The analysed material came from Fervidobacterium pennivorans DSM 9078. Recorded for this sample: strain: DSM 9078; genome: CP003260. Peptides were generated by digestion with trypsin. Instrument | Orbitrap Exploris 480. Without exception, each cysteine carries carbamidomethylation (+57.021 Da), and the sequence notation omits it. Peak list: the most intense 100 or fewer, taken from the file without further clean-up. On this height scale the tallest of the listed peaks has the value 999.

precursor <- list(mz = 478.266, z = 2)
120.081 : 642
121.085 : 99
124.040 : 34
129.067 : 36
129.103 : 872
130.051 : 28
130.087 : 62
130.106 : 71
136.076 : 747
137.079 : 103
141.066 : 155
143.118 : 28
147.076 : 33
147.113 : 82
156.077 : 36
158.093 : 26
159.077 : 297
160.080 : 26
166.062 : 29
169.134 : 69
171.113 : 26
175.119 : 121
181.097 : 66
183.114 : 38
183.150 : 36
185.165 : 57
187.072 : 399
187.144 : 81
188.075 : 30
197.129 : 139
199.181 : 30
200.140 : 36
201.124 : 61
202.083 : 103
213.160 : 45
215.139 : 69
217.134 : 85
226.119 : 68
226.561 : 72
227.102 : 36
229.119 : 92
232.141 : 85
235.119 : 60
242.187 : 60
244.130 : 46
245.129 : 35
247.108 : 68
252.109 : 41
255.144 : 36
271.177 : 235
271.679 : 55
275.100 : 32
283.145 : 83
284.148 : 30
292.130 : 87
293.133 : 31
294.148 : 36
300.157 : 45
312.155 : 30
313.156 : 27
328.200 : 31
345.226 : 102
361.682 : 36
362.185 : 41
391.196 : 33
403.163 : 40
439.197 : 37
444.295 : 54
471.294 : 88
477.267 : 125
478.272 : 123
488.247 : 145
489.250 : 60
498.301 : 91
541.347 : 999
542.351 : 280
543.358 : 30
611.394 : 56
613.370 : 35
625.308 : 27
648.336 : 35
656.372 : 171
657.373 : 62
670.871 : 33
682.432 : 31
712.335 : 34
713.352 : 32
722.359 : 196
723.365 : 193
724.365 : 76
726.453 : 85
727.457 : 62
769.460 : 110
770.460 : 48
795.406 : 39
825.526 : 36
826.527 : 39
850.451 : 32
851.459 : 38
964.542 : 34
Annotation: 158.09 (y1-NH3), 159.08 (a2), 160.08 (a2 13C), 175.12 (y1), 187.07 (b2), 188.08 (b2 13C), 232.14 (y2), 271.18 (y5++), 271.68 (y5++ 13C), 300.16 (b3), 312.16 (internal DPV), 328.20 (y3-NH3), 345.23 (y3), 444.30 (y4), 541.35 (y5), 542.35 (y5 13C), 543.36 (y5 13C2), 656.37 (y6), 657.37 (y6 13C), 769.46 (y7), 770.46 (y7 13C)
Interpretation: GELDPVIGR
Reliability: 0.99
Modifications: none
Cleavages seen: 7 of 8
Taxon: Fervidobacterium pennivorans
Neutral mass: 954.517 Da
Stretches of unproven order: G1-E2